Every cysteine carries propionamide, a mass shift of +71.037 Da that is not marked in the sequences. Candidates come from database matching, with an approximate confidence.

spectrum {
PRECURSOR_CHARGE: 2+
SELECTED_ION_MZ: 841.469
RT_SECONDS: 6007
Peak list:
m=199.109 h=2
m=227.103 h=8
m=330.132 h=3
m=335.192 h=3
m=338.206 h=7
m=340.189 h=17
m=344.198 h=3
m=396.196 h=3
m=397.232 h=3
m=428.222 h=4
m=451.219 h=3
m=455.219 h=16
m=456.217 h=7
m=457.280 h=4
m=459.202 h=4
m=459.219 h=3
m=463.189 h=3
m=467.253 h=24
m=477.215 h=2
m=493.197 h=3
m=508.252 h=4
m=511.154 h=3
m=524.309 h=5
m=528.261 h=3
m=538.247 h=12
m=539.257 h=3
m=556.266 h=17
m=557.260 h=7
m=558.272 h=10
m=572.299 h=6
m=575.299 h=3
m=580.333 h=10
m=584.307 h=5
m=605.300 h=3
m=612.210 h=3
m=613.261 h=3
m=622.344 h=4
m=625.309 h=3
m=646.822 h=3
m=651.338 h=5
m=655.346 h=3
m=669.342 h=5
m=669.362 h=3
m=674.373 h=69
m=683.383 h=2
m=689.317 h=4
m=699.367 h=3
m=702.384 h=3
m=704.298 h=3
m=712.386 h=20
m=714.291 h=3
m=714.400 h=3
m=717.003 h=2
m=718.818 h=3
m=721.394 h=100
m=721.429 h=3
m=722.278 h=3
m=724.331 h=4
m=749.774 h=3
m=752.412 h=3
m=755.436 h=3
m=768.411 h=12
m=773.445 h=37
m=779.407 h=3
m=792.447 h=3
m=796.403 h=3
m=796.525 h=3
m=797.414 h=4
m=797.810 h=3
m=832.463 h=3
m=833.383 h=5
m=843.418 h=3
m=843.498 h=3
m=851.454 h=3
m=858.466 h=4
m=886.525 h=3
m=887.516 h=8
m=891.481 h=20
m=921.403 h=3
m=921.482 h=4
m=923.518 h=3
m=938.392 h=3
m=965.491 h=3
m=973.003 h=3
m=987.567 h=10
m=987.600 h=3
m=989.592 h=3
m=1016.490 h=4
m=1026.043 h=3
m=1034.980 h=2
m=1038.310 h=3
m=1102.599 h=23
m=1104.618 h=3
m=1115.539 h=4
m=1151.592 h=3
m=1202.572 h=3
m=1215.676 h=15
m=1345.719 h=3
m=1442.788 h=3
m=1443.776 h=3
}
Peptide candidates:
1) (+27.99)-LVPELDTIVPLESTK (prob. 0.90)
Modifications: formylation on the N-terminus
Matched intensity: 56%
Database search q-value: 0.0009
Source protein: Propionyl-CoA carboxylase beta chain, mitochondrial (PCCB, P05166)
Precursor neutral mass: 1680.923 Da
Residues the ladder does not order: L1-V2, P10-E12, S13-K15
Interpreted peaks: {"internal PE-CO": 199.109, "internal PE": 227.103, "y3": 335.192, "b3": 338.206, "internal PEL": 340.189, "b4": 467.253, "b5": 580.333, "internal PELDTI": 669.342, "y6": 674.373, "y13-H2O 2+": 712.386, "y13 2+": 721.394, "y7-H2O": 755.436, "a7": 768.411, "y7": 773.445, "b7": 796.403, "precursor-H2O 2+": 832.463, "y8": 886.525, "b8-H2O": 891.481, "y9": 987.567, "y10": 1102.599, "y11": 1215.676}

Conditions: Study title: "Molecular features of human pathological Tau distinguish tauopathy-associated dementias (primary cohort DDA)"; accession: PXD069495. The sample under study is from Homo sapiens. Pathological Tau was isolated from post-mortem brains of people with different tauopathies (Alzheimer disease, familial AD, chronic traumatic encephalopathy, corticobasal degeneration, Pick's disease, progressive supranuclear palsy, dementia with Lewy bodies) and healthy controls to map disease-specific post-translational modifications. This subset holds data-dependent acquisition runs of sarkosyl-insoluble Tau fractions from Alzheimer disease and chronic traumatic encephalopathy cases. Protease for the digest: trypsin. Instrument: timsTOF Pro.